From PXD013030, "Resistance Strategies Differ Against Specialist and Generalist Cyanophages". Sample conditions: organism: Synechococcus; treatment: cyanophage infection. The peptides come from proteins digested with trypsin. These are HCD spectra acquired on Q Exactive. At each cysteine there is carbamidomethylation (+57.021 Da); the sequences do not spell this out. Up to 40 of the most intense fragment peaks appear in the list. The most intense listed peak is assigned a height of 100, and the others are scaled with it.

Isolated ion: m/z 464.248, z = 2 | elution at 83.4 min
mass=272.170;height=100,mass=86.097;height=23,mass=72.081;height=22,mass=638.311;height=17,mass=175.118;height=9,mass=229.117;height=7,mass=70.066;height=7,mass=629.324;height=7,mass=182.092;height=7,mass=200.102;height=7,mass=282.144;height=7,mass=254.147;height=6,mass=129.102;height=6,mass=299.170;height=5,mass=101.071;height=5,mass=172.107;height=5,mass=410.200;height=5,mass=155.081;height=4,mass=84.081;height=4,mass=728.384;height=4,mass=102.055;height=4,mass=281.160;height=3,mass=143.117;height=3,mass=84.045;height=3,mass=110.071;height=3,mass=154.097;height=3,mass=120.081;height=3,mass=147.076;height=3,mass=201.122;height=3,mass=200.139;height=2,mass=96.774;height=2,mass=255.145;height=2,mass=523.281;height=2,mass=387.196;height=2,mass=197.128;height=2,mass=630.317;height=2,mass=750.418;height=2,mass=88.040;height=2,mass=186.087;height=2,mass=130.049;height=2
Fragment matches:
70.066: immonium P
72.081: immonium V
84.045: immonium E-H2O
86.097: immonium L/I
88.040: immonium D
101.071: a1
102.055: immonium E
172.107: a2
175.118: y1
182.092: b2-H2O
200.102: b2
201.122: int VE-CO
229.117: int VE
255.145: y2-NH3
272.170: y2
281.160: b3-H2O
282.144: b3-NH3
299.170: b3
387.196: y3
410.200: b4-H2O
523.281: b5-H2O
629.324: y5
638.311: b6-H2O
728.384: y6
Proposed sequence: QAVEIDPR
Confidence: 98%
PTMs: none; Molecular formula: C39H66N12O14; Theoretical neutral mass: 926.4821 Da; Bond coverage: 5 of 7; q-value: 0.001; Observed mass: 926.481 Da; Peptide ends: one end was not made by the enzyme